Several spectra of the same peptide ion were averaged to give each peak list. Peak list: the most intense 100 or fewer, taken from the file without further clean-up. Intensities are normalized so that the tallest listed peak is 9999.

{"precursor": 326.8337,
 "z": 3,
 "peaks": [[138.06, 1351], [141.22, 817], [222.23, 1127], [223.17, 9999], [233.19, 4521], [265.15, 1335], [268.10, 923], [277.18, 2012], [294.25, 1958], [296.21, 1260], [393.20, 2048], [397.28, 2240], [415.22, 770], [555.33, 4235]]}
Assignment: WHIYMTK
Probability: 0.60
Annotated peaks: 265.15 y6^3, 296.21 a2

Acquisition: The sample material stems from Zea mays. Fragmented by HCD. Fragment masses are of low resolution, good to about 0.5 m/z.